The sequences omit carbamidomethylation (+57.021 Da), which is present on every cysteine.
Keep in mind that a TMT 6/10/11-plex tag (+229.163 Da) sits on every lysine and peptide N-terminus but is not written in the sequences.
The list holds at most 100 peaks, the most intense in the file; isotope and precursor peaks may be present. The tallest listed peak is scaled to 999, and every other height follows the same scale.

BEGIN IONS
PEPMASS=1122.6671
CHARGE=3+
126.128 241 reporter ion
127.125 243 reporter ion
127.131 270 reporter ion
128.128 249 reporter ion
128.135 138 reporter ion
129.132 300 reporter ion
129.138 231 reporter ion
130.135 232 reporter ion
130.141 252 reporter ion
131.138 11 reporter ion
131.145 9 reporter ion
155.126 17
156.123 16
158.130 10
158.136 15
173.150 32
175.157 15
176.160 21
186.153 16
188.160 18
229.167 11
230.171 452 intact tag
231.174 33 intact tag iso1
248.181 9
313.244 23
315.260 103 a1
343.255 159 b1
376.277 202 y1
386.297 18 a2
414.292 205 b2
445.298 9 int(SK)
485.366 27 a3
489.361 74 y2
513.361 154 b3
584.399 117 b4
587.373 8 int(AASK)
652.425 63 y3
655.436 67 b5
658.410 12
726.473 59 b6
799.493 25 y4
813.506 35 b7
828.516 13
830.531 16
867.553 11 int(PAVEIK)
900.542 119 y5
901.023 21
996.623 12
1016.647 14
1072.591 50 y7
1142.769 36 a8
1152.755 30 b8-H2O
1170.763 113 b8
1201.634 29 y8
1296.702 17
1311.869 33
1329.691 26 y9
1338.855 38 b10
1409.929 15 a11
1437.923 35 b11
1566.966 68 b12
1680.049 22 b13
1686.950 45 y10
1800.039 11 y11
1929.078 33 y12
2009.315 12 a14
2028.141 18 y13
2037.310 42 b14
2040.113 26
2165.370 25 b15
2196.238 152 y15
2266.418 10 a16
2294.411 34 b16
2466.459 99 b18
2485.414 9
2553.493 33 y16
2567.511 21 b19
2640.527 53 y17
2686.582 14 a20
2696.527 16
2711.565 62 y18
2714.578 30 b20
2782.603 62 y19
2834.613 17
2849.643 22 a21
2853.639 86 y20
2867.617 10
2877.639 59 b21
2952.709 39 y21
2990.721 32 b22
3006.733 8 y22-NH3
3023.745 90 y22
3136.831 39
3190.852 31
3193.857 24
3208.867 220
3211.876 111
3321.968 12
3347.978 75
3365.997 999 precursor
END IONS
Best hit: IAVAAASKPAVEIKQEGDTFYIK
Probability: 99%
Modified residues: only the fixed ones
Monoisotopic mass: 3364.9782 Da
Precursor mass error: +0.4 ppm
Protein match: Cellular retinoic acid-binding protein 2 (CRABP2, P29373)
Protein's organism: Homo sapiens
Observed mass: 3364.979 Da

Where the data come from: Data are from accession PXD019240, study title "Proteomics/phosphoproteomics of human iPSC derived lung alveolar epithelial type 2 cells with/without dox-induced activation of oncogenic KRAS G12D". Sampled organism(s): Homo sapiens. Sample details: strain: iPSC line with NKX2-1 GFP and SFTPC tdTomato reporters; material: iPSC-derived alveolar epithelial type 2 cells; genotype: doxycycline-inducible KRAS G12D in AAVS1; extract: whole proteome; tmt mix: doxycycline vs vehicle. Proteolysis was carried out with trypsin. Acquisition was done on Q Exactive HF-X. The peak lists were processed by MaxQuant, which moves fragments of known charge to their 1+ m/z.